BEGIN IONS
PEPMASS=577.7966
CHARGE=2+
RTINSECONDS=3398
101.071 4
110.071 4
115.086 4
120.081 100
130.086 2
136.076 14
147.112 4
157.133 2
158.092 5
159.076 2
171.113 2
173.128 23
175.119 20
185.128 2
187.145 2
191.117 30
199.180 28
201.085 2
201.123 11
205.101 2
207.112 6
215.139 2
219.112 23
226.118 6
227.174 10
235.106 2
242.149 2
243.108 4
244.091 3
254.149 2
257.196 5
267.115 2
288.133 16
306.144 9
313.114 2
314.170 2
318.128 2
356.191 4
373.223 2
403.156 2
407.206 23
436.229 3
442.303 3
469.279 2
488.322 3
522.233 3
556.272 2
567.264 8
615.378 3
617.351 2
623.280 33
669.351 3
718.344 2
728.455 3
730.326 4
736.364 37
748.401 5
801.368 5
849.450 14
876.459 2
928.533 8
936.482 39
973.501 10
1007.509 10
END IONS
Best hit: FASLLTDTMR (confidence 99%)
Elemental formula: C50H83N13O16S; Calculated monoisotopic mass: 1153.5801 Da; Precursor mass error: -1.3 ppm; Backbone bonds with an ion: 8 of 9; Protein: Methyltransferase domain-containing protein (HMPREF9195_01823, A0AA87NQE5); Position in protein: 327-336; Neutral mass: 1153.579 Da
Peak labels: 120.081: immonium F, 936.482: y(8), 736.364: y(6), 623.280: y(5), 191.117: a(2), 199.180: internal LL-CO, 219.112: b(2), 407.206: y(3), 173.128: internal SL-CO, 175.119: y(1), 288.133: b(3)-H2O, 201.123: internal SL, 1007.509: y(9), 227.174: internal LL, 306.144: b(3), 158.092: y(1)-NH3, 522.233: y(4), 159.076: internal AS, 215.139: internal LT, 318.128: internal TDT, 187.145: internal LT-CO

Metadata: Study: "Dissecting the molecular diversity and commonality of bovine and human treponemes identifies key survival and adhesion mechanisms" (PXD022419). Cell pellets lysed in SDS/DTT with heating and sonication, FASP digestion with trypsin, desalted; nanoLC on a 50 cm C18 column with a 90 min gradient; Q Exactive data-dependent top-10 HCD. The sample: material: cell pellet. Protease for the digest: trypsin. Run on Q Exactive.